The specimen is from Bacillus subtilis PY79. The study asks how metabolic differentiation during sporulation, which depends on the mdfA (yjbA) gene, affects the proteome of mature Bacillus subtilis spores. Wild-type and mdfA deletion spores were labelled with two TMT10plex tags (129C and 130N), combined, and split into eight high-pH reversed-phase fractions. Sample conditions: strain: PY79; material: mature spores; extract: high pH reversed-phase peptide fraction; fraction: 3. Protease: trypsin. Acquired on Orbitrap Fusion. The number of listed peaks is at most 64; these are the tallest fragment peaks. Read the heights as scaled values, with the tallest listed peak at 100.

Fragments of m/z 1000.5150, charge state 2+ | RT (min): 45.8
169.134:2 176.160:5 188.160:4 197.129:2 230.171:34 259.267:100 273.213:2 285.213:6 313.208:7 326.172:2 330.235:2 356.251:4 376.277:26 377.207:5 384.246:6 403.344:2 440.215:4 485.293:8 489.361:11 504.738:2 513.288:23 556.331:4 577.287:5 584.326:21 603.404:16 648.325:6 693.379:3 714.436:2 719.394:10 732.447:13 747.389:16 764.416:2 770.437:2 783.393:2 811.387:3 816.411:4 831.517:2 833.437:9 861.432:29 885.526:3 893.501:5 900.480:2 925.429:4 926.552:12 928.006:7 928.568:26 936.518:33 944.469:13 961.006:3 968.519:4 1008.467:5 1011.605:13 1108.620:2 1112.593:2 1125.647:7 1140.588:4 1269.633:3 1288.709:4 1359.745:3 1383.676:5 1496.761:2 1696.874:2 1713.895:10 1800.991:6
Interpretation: (tmt)-M(ox)AEAYNM(ox)PVENIK(tmt)
Estimated confidence: 0.99
Alternative assignments: nothing close
Mods: a TMT 6/10/11-plex tag on the N-terminus, oxidation on M1, oxidation on M7 and a TMT 6/10/11-plex tag on K13
Molecular formula: C81[13C]8H144N18[15N]2O27S2
Calculated mass: 1999.0160 Da
Observed mass: 1999.015 Da
Order taken from the database: A2-E3
Peak assignments: 376.277 [y1], 489.361 [y2], 603.404 [y3], 732.447 [y4], 831.517 [y5], 928.568 [y6], 377.207 [b1], 577.287 [b3], 648.325 [b4], 811.387 [b5], 925.429 [b6], 714.436 [y4-H2O], 1011.605 [y7-CH4SO], 1125.647 [y8-CH4SO], 1288.709 [y9-CH4SO], 1359.745 [y10-CH4SO], 384.246 [b2-CH4SO], 513.288 [b3-CH4SO], 584.326 [b4-CH4SO], 747.389 [b5-CH4SO], 861.432 [b6-CH4SO], 1008.467 [b7-CH4SO], 783.393 [a5], 968.519 [precursor-CH4SO^2+], 326.172 [int(PVE)], 440.215 [int(PVEN)], 230.171 [intact tag]